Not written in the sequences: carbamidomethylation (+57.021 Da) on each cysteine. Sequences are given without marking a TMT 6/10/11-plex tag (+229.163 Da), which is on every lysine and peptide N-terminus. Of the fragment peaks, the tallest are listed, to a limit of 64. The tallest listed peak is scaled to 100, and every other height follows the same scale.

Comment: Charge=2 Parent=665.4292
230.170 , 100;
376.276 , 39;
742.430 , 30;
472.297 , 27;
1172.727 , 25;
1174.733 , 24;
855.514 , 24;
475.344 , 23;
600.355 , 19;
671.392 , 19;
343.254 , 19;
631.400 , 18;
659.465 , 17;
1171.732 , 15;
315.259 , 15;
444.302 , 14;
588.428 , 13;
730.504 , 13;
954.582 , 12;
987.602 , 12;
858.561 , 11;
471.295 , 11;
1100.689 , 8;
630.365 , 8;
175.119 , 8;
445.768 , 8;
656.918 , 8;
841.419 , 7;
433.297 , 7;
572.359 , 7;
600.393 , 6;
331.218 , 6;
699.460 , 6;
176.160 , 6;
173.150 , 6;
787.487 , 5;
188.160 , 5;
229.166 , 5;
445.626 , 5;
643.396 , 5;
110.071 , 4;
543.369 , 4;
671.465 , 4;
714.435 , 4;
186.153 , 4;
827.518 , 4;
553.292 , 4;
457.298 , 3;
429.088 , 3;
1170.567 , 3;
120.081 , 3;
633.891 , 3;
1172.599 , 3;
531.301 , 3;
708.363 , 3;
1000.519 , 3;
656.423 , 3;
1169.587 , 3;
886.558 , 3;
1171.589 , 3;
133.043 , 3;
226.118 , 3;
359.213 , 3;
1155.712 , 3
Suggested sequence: TIVGVPTGK (0.99)
Elemental formula: C55[13C]8H110N12[15N]2O16; Error: +0.4 ppm; Share of listed intensity explained: 34%; Bonds covered: 7 of 8; Protein's organism: Rattus norvegicus; Order not shown by the fragments: P6-T7
Annotated peaks:
230.170 , 100 <intact tag>;
376.276 , 39 <y1>;
742.430 , 30 <unknown>;
472.297 , 27 <unknown>;
1172.727 , 25 <unknown>;
1174.733 , 24 <unknown>;
855.514 , 24 <unknown>;
475.344 , 23 <unknown>;
600.355 , 19 <unknown>;
671.392 , 19 <unknown>;
343.254 , 19 <unknown>;
631.400 , 18 <y4>;
659.465 , 17 <unknown>;
1171.732 , 15 <unknown>;
315.259 , 15 <unknown>;
444.302 , 14 <b2>;
588.428 , 13 <unknown>;
730.504 , 13 <unknown>;
954.582 , 12 <b8>;
987.602 , 12 <unknown>;
858.561 , 11 <unknown>;
471.295 , 11 <unknown>;
1100.689 , 8 <unknown>;
630.365 , 8 <unknown>;
175.119 , 8 <unknown>;
445.768 , 8 <unknown>;
656.918 , 8 <p-NH3 2+>;
841.419 , 7 <unknown>;
433.297 , 7 <y2>;
572.359 , 7 <unknown>;
600.393 , 6 <b4>;
331.218 , 6 <b1>;
699.460 , 6 <b5>;
176.160 , 6 <unknown>;
173.150 , 6 <unknown>;
787.487 , 5 <y6>;
188.160 , 5 <unknown>;
229.166 , 5 <unknown>;
445.626 , 5 <unknown>;
643.396 , 5 <unknown>;
110.071 , 4 <unknown>;
543.369 , 4 <b3>;
671.465 , 4 <a5>;
714.435 , 4 <unknown>;
186.153 , 4 <unknown>;
827.518 , 4 <unknown>;
553.292 , 4 <unknown>;
457.298 , 3 <unknown>;
429.088 , 3 <unknown>;
1170.567 , 3 <unknown>;
120.081 , 3 <unknown>;
633.891 , 3 <unknown>;
1172.599 , 3 <unknown>;
531.301 , 3 <unknown>;
708.363 , 3 <unknown>;
1000.519 , 3 <unknown>;
656.423 , 3 <p-H2O 2+>;
1169.587 , 3 <unknown>;
886.558 , 3 <y7>;
1171.589 , 3 <unknown>;
133.043 , 3 <unknown>;
226.118 , 3 <unknown>;
359.213 , 3 <unknown>;
1155.712 , 3 <unknown>

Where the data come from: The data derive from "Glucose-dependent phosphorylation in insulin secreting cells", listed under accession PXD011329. The sample material stems from Rattus norvegicus. Conditions of this sample: strain: INS-1E; material: cell lysate; medium: Krebs-Ringer bicarbonate HEPES buffer; multiplexed conditions: high glucose 16.7 mM and low glucose 2.5 mM at 5, 30 and 60 min. Protease for the digest: trypsin. Which instrument? LTQ Orbitrap Elite.